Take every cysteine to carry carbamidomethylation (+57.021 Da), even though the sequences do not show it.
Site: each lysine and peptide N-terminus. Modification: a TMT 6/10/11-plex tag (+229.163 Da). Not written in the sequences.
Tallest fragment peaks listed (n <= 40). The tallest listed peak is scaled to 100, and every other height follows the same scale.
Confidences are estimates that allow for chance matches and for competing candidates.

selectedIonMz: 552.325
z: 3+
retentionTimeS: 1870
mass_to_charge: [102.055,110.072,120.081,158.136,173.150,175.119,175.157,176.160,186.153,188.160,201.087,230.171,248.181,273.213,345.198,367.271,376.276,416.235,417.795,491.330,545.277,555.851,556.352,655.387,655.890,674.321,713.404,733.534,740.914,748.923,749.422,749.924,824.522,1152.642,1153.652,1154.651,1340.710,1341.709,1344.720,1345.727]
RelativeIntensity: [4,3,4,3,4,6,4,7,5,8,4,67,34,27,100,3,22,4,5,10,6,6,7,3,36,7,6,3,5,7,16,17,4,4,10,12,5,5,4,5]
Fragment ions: y1 +K at 376.276 | y2 +K at 733.534 | y2++ at 367.271 | y3++ +T at 417.795 | y4++ +F at 491.330 | y5++ +E at 555.851 | y7++ +AE at 655.890 | b1 +N[Deamidated] at 345.198 | b2 +A at 416.235 | b3 +E at 545.277 | b4 +E at 674.321 | AE internal at 201.087 | imm(E) at 102.055 | imm(F) at 120.081 | whole tag at 230.171 | y5++ 13C at 556.352
Peptide: N[Deamidated]AEEFTKK - 99%
Mods: deamidation on N1
Explained intensity: 58%
Source protein: Ubiquitin-conjugating enzyme E2 L3 (Ube2l3, P68037)
Position in protein: 139-146
Residues whose order the peaks leave open: none

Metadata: Sample organism: Mus musculus. Recorded for this sample: strain: C57BL/6 background; material: tibialis anterior muscle; health: mixed: healthy and Duchenne muscular dystrophy models; time: 80 weeks of age; multiplexed genotypes: wild type, mdx, mdx52 (3 mice each); fraction: IEF fraction 59. The enzyme used for digestion was trypsin. The peptide ions were fragmented by HCD; the mass spectrometer was Q Exactive.